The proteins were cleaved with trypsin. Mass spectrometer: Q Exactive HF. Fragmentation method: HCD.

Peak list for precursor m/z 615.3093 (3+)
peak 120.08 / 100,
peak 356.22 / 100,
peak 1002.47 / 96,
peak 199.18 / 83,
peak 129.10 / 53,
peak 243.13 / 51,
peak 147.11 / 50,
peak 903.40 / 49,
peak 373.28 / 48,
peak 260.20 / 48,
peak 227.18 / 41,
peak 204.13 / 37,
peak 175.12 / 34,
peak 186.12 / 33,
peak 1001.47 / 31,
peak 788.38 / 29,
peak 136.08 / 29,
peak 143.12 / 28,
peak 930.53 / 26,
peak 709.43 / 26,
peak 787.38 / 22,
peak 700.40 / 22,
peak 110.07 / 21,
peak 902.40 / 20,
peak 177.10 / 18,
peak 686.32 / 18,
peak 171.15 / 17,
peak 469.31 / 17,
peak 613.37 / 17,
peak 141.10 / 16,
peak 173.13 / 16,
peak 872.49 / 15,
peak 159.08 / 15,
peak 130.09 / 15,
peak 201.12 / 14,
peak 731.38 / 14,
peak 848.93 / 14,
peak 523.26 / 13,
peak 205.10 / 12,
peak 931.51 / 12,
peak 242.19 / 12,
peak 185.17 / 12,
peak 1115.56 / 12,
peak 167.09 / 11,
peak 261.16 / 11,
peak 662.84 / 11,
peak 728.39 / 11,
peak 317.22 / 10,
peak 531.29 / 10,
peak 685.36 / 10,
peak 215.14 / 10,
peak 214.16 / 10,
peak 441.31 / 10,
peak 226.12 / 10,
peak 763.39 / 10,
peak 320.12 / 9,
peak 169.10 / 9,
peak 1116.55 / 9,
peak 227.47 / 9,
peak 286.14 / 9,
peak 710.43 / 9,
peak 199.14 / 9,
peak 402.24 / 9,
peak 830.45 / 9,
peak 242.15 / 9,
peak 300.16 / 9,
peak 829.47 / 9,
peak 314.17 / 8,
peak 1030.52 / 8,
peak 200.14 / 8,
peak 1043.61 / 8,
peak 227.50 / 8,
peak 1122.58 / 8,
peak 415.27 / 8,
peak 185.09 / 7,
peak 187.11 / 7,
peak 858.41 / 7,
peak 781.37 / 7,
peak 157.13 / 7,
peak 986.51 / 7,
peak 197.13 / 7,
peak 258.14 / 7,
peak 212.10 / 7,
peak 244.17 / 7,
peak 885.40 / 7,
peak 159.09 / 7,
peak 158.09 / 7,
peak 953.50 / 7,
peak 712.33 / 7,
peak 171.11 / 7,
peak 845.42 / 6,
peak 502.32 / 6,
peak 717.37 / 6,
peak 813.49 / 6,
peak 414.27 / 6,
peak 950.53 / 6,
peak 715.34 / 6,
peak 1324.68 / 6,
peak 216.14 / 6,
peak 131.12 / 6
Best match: FGDSITTD[Carbamidomethyl]HISPAGAIGK
Assignment confidence: 60%
Other possibilities: FGDSITTDH[Carbamidomethyl]ISPAGAIGK (30%)
What each peak is for the leading candidate: {"H immonium": 110.07, "F immonium": 120.08, "y1-H2O": 129.10, "y1-NH3": 130.09, "y1": 147.11, "a2": 177.10, "y2-H2O": 186.12, "y2-NH3": 187.11, "y2": 204.13, "b2": 205.10, "y3": 317.22, "b3": 320.12, "y7": 613.37, "y13++": 662.84, "y8": 700.40, "y9": 813.49, "y17++": 848.93, "y10": 950.53, "y11": 1122.58, "y13": 1324.68}